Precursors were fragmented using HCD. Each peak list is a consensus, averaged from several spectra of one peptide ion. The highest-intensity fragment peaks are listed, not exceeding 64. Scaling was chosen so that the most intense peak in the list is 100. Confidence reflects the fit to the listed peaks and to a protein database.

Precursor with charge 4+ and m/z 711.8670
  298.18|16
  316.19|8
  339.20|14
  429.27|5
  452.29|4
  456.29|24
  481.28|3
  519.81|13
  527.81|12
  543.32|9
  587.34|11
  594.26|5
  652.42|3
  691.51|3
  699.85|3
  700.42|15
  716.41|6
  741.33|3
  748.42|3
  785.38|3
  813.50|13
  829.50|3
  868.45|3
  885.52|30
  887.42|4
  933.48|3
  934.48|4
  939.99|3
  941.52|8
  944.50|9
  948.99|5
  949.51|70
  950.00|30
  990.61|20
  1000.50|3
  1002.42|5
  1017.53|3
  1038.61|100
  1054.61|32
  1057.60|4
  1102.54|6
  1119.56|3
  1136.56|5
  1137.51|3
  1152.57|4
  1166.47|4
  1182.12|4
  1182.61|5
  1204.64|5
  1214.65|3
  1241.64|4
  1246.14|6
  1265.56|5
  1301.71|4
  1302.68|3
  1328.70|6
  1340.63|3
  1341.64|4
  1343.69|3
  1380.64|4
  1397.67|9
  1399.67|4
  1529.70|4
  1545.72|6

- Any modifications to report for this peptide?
  Yes. Mods: oxidation on M14.

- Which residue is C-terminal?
  Arginine, R.

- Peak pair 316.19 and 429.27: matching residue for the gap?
  It works out to 113.08, which fits leucine or isoleucine (L/I) (residue mass 113.08).

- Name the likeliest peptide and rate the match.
  TTLLNPYFGEFGGM(ox)YVPQILMPALR
Probability: 0.98
Alternatives: -

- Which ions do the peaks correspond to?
  298.18	b3-18
316.19	b3
339.20	int. PQI
429.27	b4
452.29	int. PQIL
456.29	y4
519.81	y9^2
543.32	b5
587.34	y5
594.26	int. PYFGE
700.42	y6
741.33	int. PYFGEF
813.50	y7
933.48	b8-17
934.48	b8-17 iso1
1038.61	y9
1119.56	b10-17
1136.56	b10
1340.63	b12
1341.64	b12 iso1
1380.64	b13-17
1397.67	b13

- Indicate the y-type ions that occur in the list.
  y4, y5, y6, y7 and y9.

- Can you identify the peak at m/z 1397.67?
  Ion b13 is the peak at m/z 1397.67: the first 13 residues (TTLLNPYFGEFGG), charge 1+.